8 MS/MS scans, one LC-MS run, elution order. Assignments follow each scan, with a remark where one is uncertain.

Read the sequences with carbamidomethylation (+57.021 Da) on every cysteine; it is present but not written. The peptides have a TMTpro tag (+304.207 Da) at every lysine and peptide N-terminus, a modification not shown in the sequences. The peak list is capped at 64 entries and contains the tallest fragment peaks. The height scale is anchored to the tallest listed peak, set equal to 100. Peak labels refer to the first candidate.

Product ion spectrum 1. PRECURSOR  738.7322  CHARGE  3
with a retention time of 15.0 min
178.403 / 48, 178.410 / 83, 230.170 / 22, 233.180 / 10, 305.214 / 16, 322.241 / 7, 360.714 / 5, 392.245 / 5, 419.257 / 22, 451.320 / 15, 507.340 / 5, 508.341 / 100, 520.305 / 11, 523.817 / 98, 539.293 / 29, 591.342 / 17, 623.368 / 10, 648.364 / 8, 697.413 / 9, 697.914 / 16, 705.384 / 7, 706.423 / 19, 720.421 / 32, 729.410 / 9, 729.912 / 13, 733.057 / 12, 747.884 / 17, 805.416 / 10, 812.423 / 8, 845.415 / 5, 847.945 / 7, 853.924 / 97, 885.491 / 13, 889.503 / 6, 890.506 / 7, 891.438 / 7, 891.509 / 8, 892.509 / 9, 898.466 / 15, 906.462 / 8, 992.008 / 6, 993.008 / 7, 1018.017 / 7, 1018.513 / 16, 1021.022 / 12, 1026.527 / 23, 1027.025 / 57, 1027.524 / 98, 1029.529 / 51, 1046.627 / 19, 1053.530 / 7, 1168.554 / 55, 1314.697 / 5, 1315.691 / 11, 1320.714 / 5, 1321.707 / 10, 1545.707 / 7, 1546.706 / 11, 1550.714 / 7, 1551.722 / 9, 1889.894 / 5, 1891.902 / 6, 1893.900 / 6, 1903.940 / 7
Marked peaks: y1 451.320, y2 508.341, y3 623.368, y4 720.421, y4^2 360.714, y7 1046.627, y7^2 523.817, y13^2 812.423, y14^2 847.945, y15^2 898.466, b1 419.257, b2 520.305, b3 591.342, b4 648.364, b5 705.384, b7 906.462, b8 1053.530, b9 1168.554, b12^2 747.884, b14^2 853.924, b14-NH3^2 845.415, parent-NH3^3 733.057, tag ion 305.214
Match: NTAGGSNFDGLRPN(deam)GK
Posterior probability: 0.99
Calculated mass: 2213.1686 Da
Share of listed intensity explained: 46%
Precursor neutral mass: 2213.175 Da

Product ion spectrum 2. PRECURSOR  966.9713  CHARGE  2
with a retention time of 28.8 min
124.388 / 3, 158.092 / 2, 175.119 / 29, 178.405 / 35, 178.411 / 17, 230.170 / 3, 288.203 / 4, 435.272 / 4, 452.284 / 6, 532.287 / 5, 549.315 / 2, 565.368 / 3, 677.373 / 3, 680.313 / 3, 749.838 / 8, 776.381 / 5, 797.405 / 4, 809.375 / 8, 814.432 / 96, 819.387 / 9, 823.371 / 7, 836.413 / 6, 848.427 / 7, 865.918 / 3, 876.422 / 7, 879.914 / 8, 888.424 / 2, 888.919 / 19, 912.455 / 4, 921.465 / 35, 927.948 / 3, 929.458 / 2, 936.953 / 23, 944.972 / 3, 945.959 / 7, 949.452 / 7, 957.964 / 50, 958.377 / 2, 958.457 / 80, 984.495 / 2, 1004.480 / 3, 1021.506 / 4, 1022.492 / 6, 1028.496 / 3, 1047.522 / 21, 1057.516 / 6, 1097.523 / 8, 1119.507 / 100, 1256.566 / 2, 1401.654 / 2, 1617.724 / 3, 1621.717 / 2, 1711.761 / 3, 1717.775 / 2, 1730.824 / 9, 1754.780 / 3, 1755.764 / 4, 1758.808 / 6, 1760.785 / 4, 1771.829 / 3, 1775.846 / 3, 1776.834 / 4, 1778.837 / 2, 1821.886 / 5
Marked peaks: y1 175.119, y2 288.203, y3 435.272, y4 549.315, y5 677.373, y6 814.432, y7 929.458, y8 1057.516, b1 452.284, b2 565.368, b4 876.422, b5 1004.480, b6 1119.507, b7 1256.566, b9^2 749.838, b10^2 823.371, b11 1758.808, b11^2 879.914, y1-NH3 158.092, y4-NH3 532.287, y6-NH3 797.405, a4 848.427, a11 1730.824, parent-H2O^2 957.964, parent-NH3^2 958.457
Match: FICEQDHQNFLR + a sodium ion in place of a proton (+21.982 Da) (site open)
Posterior probability: 0.90
Precursor neutral mass: 1931.928 Da

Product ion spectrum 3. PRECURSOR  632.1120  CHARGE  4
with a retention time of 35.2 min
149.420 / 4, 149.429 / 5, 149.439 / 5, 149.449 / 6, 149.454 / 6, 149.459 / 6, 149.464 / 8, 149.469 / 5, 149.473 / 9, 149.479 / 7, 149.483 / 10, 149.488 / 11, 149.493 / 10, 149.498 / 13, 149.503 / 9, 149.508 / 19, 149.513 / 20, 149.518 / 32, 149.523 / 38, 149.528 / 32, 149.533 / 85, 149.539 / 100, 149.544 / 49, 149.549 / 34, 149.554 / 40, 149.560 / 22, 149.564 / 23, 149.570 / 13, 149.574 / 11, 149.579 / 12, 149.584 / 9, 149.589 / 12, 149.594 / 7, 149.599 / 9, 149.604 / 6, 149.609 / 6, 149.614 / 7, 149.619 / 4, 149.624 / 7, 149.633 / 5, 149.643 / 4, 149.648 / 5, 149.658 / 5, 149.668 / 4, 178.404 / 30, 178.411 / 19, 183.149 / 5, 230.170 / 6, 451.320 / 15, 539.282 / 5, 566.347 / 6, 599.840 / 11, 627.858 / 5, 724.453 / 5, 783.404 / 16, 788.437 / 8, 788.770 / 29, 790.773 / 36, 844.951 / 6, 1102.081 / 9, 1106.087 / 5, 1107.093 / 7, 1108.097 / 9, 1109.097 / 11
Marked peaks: y1 451.320, y4 724.453, b9^2 844.951, y8-NH3^2 599.840, parent-NH3^4 627.858
Match: VKEEESLENISSVK plus a sodium ion in place of a proton (+21.982 Da), site not determined
Posterior probability: 0.40
Could also be: something unlisted [0.60]
Precursor neutral mass: 2524.419 Da

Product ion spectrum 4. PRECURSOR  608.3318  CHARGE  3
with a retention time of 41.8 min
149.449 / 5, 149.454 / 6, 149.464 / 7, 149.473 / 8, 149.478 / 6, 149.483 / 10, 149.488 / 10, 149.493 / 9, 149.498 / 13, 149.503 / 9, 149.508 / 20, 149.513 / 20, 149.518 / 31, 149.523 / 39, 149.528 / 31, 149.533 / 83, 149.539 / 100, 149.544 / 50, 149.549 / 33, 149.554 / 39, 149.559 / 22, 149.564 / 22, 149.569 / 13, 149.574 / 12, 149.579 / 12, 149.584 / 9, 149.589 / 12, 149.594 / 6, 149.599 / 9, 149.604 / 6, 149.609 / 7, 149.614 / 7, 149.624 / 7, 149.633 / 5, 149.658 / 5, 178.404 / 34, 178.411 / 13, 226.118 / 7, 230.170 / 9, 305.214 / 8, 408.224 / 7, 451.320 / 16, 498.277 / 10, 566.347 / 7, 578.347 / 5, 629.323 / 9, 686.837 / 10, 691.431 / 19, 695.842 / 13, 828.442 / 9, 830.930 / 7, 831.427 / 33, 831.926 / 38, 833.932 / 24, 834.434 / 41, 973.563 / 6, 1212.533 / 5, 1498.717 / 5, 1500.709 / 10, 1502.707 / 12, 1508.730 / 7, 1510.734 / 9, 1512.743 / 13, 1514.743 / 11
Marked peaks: y1 451.320, y2 566.347, y4 828.442, tag ion 305.214
Match: AAVNVVDFDDK, carrying a sodium ion in place of a proton (+21.982 Da) at an undetermined site
Posterior probability: 0.30
Could also be: something unlisted [0.70]
Precursor neutral mass: 1821.974 Da

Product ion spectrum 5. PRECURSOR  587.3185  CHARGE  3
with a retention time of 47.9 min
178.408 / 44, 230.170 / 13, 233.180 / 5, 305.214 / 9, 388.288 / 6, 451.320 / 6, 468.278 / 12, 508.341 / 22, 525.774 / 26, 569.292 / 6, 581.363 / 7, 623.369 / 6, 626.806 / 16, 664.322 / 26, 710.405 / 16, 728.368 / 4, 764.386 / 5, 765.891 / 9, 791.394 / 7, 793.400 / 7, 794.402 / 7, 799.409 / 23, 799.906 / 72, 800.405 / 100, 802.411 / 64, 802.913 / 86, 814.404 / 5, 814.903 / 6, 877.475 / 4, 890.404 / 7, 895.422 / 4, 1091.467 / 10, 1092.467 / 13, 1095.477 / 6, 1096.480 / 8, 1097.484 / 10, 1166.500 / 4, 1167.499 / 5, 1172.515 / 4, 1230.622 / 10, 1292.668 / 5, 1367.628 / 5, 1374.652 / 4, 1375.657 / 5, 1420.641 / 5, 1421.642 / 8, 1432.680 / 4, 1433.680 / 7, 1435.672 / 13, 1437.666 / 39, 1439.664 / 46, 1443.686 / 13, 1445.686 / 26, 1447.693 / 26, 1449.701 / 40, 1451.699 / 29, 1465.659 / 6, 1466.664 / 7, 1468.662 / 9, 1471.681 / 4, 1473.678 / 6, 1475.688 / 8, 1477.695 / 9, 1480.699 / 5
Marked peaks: y1 451.320, y2 508.341, y3 623.369, y6^2 525.774, y8 1292.668, b1 468.278, b2 581.363, b3 710.405, tag ion 305.214
Match: YLEYLEDGK with a sodium ion in place of a proton (+21.982 Da) (unlocalised)
Posterior probability: 0.40
Could also be: something unlisted [0.60]
Precursor neutral mass: 1758.934 Da

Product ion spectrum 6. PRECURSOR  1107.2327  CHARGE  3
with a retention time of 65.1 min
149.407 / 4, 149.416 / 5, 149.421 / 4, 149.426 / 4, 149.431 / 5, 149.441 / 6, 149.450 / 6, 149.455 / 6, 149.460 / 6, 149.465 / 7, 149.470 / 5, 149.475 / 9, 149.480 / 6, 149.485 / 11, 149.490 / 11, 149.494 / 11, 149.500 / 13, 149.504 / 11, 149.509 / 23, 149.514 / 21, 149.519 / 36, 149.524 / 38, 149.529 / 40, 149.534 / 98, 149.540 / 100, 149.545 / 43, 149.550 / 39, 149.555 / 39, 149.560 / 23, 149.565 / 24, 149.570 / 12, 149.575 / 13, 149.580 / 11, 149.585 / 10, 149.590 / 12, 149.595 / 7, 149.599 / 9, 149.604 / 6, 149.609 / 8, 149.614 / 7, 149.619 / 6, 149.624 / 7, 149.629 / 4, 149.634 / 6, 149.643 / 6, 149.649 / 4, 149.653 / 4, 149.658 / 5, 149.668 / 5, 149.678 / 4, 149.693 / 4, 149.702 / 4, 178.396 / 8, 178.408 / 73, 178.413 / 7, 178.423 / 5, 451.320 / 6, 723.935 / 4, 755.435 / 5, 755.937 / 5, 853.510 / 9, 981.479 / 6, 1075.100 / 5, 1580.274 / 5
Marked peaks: y1 451.320
Match: AALDSGAFQSVWVSTDHDEIENVAK with a sodium ion in place of a proton (+21.982 Da); the site is not settled
Posterior probability: 0.40
Could also be: something unlisted [0.60]
Precursor neutral mass: 3318.676 Da

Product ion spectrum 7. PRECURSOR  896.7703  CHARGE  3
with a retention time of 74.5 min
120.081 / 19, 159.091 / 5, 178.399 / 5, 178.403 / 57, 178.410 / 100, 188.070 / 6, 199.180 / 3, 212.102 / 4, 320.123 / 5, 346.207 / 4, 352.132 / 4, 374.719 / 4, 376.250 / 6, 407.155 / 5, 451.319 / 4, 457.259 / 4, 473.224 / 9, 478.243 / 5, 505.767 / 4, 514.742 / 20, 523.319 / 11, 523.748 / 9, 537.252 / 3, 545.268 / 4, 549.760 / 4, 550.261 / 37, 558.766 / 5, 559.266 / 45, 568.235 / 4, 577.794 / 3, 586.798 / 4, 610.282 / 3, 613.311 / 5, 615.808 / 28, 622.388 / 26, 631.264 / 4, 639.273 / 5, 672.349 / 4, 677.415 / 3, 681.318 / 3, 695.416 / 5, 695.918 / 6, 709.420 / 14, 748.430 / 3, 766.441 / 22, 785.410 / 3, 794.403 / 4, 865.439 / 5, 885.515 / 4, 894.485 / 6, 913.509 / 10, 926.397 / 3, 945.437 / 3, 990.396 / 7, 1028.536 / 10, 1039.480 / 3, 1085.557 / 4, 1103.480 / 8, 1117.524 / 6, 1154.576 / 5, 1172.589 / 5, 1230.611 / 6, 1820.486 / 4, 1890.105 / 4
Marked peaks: y2 352.132, y5 631.264, y8 990.396, y9 1103.480, b1 376.250, b2 523.319, b3 622.388, b4 709.420, b5 766.441, b6 913.509, b7 1028.536, b8 1085.557, b9 1172.589, y8-CH4SO 926.397, y9-CH4SO 1039.480, b5-H2O 748.430, b9-H2O 1154.576, a6 885.515, int GFD 320.123, int SGFD 407.155, int ITEE 473.224, Imm-F 120.081, Imm-W 159.091
Match: AFVSGFDGSAGTAIITEEHAAM(ox)W
Posterior probability: 0.99
Calculated mass: 2687.2862 Da
Share of listed intensity explained: 30%
Precursor neutral mass: 2687.289 Da
Specificity: one end was not made by the enzyme

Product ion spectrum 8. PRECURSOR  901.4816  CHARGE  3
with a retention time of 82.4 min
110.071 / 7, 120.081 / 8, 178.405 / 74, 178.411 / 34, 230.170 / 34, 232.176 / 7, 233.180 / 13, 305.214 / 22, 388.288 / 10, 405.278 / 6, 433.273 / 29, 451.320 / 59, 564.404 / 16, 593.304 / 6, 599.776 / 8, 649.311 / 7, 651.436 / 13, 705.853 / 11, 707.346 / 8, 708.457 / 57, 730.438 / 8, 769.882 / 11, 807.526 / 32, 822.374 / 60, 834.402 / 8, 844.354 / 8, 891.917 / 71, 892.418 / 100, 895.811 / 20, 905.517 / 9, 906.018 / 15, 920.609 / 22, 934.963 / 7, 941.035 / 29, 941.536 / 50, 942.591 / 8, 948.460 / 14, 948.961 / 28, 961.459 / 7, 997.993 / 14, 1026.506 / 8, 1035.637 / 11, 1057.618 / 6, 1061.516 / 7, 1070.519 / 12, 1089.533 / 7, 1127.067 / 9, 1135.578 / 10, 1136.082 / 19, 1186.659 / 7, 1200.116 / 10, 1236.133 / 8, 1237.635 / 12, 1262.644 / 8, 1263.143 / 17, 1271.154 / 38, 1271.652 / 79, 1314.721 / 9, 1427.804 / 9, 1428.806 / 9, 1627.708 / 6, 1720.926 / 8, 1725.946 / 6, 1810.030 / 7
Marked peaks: y1 451.320, y2 564.404, y3 651.436, y4 708.457, y5 807.526, y6 920.609, y7 1035.637, y8 1186.659, y9 1314.721, y10 1427.804, y14 1810.030, y14^2 905.517, y15^2 941.035, y18^2 1135.578, b1 433.273, b2 593.304, b3 707.346, b4 822.374, b7 1089.533, y18-NH3^2 1127.067, a1 405.278, parent-NH3^3 895.811, tag ion 305.214, y14^2 isotope 906.018, y15^2 isotope 941.536, y18^2 isotope 1136.082, y10 isotope 1428.806
Match: QCNDAPVSVLQEDIVGSLK, carrying a sodium ion in place of a proton (+21.982 Da) at an undetermined site
Posterior probability: 0.90
Precursor neutral mass: 2701.423 Da

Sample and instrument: The material is from Homo sapiens. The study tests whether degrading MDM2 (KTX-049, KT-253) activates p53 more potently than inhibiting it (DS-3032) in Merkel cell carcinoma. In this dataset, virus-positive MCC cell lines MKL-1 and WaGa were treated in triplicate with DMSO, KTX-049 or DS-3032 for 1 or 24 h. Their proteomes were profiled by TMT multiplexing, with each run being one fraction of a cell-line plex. The digestion used trypsin. Mass spectrometer: Orbitrap Fusion Lumos. Fragmentation method: HCD.